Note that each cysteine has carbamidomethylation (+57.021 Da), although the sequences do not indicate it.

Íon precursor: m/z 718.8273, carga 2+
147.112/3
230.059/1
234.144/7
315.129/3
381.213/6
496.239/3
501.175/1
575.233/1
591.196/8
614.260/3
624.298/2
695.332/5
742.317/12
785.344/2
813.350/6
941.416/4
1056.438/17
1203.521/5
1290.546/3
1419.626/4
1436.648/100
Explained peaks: y1 +K = 147.112, y2 +S = 234.144, y3 +F = 381.213, y4 +D = 496.239, y5 +Q = 624.298, y6 +A = 695.332, b4 = 501.175, b5 +L = 614.260, b6 +Q = 742.317, b7 +A = 813.350, b8 +Q = 941.416, b9 +D = 1056.438, b10 +F = 1203.521, b11 +S = 1290.546, parent = 1436.648, int(AQD) = 315.129
Peptide: M[Oxidation]QD[Dehydrated]QLQAQDFSK, 85%
Mods: oxidation on M1 and dehydration on D3
Chemical formula: C60H93N17O22S
Error: -0.1 ppm
Explained intensity: 92%
Bonds covered: 8 of 11
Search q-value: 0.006
Protein: EH domain-containing protein 3 (EHD3, Q9NZN3)
Position in protein: 359-370
Organism: Homo sapiens
Order not shown by the fragments: M1-Q4

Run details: The sample derives from Homo sapiens. Conditions of this sample: material: kidney glomeruli (laser-microdissected, FFPE biopsy); clinical group: control (time zero kidney transplant). Digestion enzyme: trypsin. The spectra were recorded on Q Exactive.